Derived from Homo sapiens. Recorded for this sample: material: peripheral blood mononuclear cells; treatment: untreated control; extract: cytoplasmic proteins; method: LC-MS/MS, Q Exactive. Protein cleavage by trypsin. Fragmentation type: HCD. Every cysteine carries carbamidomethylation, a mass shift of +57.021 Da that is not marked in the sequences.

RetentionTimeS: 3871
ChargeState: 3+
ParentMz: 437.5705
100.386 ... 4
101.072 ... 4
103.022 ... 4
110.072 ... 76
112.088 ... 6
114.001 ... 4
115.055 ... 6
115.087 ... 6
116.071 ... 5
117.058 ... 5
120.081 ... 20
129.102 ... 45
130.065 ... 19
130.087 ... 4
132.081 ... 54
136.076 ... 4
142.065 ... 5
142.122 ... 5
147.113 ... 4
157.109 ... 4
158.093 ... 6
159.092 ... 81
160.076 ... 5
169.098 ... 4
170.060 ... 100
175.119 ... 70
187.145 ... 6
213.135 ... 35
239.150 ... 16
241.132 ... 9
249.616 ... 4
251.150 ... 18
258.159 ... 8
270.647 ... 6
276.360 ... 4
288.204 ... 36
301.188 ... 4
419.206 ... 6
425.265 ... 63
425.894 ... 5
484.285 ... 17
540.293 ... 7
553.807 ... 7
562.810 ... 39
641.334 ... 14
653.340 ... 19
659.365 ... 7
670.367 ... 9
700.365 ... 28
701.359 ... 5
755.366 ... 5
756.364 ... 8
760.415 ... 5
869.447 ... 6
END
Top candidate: WVRLDTDHLR
Assignment confidence: near certain, 99%
Mods: none
Chemical formula: C58H91N19O16
Mass error: +0.4 ppm
Share of listed intensity explained: 57%
Backbone bonds with an ion: 8 of 9
From protein: Arf-GAP with Rho-GAP domain, ANK repeat and PH domain-containing protein 1 (ARAP1, Q96P48)
Residues: 349-358
Residues the ladder does not order: V2-R3
Fragment matches:
immonium H	110.072
immonium R-NH3	112.088
y1-H2O	157.109
y1-NH3	158.093
immonium W	159.092
y1	175.119
y3++	213.135
internal-HL	251.150
a2	258.159
y4++	270.647
y2	288.204
y3	425.265
internal-VRLD	484.285
y4	540.293
y9-H2O++	553.807
y9++	562.810
y5	641.334
b5-NH3	653.340
b5	670.367
y6	756.364
y7	869.447